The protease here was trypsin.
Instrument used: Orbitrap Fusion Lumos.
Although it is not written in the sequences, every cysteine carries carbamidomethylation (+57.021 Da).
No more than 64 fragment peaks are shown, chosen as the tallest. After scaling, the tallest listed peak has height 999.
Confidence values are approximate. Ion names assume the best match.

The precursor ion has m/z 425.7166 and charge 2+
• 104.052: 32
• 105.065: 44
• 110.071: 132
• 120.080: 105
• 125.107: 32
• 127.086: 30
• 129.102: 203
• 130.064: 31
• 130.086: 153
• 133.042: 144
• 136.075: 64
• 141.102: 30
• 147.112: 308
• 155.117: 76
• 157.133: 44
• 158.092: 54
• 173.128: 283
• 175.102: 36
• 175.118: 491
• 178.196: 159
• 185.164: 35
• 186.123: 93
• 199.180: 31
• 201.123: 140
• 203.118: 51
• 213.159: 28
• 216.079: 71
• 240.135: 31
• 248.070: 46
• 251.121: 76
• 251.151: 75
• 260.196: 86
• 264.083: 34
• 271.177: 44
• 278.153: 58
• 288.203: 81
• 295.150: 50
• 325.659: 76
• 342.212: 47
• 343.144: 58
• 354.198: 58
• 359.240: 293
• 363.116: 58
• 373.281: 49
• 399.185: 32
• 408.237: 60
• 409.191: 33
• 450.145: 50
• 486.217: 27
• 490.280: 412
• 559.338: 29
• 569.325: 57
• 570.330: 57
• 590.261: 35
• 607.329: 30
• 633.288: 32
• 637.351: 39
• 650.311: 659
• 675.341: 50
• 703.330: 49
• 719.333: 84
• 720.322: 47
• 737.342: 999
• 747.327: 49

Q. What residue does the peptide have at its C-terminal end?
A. Arginine (R).

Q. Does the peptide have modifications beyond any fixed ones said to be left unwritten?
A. No, none to report.

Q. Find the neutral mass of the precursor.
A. 849.419 Da, from (m/z − 1.00728) × 2.

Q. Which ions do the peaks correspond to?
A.
175.12,y(1) +R
288.20,y(2) +I
359.24,y(3) +A
490.28,y(4) +M
650.31,y(5) +C
325.66,y(5)++
737.34,y(6) +S
201.12,b(2) +LS
158.09,y(1)-NH3
271.18,y(2)-NH3
342.21,y(3)-NH3
633.29,y(5)-NH3
719.33,y(6)-H2O
720.32,y(6)-NH3
343.14,b(3)-H2O
173.13,a(2)
248.07,SC internal
363.12,CMA internal
450.15,SCMA internal
104.05,Imm-M
133.04,Imm-C(cam)

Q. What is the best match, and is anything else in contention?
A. LSCMAIR
Certainty: confident, 99%

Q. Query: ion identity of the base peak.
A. The annotation at m/z 737.342 is y(6), which stands for the last 6 residues (SCMAIR), charge 1+.

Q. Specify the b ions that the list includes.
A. b2.

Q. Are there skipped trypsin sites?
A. Missed cleavages: none.